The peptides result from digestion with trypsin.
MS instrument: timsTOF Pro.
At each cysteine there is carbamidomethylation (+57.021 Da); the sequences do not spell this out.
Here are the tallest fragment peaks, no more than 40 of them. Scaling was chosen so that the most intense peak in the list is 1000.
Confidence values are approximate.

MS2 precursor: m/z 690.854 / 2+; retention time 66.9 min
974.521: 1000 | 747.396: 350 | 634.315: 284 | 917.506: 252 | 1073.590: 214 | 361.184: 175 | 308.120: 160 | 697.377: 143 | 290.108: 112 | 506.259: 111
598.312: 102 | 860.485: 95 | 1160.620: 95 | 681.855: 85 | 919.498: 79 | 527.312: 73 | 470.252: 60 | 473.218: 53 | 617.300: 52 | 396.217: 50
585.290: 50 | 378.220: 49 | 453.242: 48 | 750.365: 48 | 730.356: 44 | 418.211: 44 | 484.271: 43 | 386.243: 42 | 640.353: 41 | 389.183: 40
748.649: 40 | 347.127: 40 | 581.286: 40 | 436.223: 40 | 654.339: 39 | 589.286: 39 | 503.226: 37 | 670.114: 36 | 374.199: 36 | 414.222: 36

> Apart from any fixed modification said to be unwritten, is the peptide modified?
No modifications to list.

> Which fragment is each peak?
506.259 (y4), 374.199 (y6++), 860.485 (y7), 917.506 (y8), 974.521 (y9), 1073.590 (y10), 1160.620 (y11), 308.120 (b3), 634.315 (b7), 747.396 (b8), 290.108 (b3-H2O), 389.183 (b4-H2O), 681.855 (precursor-H2O++), 484.271 (internal-LLQE)

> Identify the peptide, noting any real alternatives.
#1 GYSVGGLLQEVMK: 99%

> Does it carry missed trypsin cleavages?
None present.

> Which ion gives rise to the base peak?
mz=974.521; ion=y9; description=the last 9 residues (GGLLQEVMK), charge 1+

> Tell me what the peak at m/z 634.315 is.
The peak at m/z 634.315 is b7: the first 7 residues (GYSVGGL), charge 1+.